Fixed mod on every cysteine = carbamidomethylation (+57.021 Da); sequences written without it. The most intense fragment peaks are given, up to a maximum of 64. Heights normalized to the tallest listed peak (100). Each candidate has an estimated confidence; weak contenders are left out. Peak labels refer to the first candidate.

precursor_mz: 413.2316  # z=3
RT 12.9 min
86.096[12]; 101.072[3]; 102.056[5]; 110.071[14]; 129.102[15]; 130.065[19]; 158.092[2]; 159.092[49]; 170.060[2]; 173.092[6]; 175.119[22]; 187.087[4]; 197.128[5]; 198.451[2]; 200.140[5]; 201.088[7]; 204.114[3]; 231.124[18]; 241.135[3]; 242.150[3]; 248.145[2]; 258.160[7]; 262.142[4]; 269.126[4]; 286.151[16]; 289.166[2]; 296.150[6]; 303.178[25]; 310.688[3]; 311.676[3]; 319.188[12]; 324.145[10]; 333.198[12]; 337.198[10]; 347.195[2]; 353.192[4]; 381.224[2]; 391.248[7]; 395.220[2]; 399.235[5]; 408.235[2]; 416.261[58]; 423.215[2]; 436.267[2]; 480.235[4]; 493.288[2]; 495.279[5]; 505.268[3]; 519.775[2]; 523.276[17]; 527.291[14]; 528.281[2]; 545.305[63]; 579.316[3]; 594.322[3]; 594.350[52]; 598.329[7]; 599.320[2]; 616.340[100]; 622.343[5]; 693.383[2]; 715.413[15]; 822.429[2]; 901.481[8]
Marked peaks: 86.096 (immonium L/I); 101.072 (immonium Q); 102.056 (immonium E); 110.071 (immonium H); 158.092 (y1-NH3); 159.092 (immonium W); 173.092 (int AE-CO); 175.119 (y1); 200.140 (b2); 201.088 (int AE); 242.150 (int LQ); 262.142 (b4^2); 286.151 (y2-NH3); 296.150 (int HW-CO); 303.178 (y2); 311.676 (b5^2); 319.188 (b3-H2O); 324.145 (int HW); 337.198 (b3); 347.195 (b6^2); 399.235 (y3-NH3); 416.261 (y3); 423.215 (int HWV); 495.279 (a4); 505.268 (b4-H2O); 519.775 (y8^2); 523.276 (b4); 527.291 (y4-H2O); 528.281 (y4-NH3); 545.305 (y4); 594.350 (a5); 598.329 (y5-H2O); 599.320 (y5-NH3); 616.340 (y5); 622.343 (b5); 693.383 (b6); 715.413 (y6); 822.429 (b7); 901.481 (y7)
Peptide call: AKHWVAELQR, probability 99%
Modified residues: none
Chemical formula: C56H88N18O14
Calculated mass: 1236.6727 Da
Error: +0.2 ppm
Bond coverage: 8 of 9
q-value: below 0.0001
Protein match: Vacuolar protein sorting-associated protein 21 (SMACR_02172, A0A8S8ZRD8)
Residues: 103-112
Organism: Sordaria macrospora
Measured neutral mass: 1236.673 Da

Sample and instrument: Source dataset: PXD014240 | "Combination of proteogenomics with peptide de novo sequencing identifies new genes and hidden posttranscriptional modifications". This one is from Sordaria macrospora. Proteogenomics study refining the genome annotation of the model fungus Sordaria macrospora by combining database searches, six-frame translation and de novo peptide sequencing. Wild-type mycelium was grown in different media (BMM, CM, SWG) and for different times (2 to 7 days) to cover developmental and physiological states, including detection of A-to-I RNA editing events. Sample details: strain: R19027 (wild type); genotype: wild type; genome: PRJNA391581; material: mycelium; time: 7 days; medium: BMM liquid medium; method: trypsin digestion, pH 8. Digestion of the proteins employed trypsin.